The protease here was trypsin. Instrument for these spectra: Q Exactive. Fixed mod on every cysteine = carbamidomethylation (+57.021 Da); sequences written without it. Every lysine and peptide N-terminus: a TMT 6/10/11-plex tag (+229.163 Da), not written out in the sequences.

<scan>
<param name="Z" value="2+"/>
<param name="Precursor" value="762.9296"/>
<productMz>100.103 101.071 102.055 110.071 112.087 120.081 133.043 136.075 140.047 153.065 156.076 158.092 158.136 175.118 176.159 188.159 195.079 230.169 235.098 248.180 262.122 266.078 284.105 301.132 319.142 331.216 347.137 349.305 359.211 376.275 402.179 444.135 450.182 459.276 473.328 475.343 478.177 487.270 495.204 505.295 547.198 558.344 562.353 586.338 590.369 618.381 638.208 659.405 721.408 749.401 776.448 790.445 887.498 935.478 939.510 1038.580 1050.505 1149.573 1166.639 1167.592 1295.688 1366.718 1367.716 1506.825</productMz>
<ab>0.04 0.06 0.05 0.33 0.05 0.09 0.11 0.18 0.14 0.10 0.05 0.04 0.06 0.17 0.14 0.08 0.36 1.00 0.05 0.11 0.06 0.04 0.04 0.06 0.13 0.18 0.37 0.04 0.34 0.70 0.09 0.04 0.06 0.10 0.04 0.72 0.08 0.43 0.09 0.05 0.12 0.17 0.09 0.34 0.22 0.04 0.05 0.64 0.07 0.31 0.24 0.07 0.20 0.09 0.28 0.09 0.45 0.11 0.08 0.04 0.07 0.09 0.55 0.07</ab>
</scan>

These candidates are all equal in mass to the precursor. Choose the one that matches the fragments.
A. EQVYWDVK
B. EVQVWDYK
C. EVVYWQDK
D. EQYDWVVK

A

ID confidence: very high, 99%
Interpreted peaks:
y1	376.275
y2	475.343
y3	590.369
y4	776.448
y5	939.510
y6	1038.580
y7	1166.639
b1	359.211
b2	487.270
b3	586.338
b4	749.401
b5	935.478
b6	1050.505
b7	1149.573
a1	331.216
a2	459.276
a3	558.344
a4	721.408
Q immonium	101.071
E immonium	102.055
Y immonium	136.075
intact tag	230.169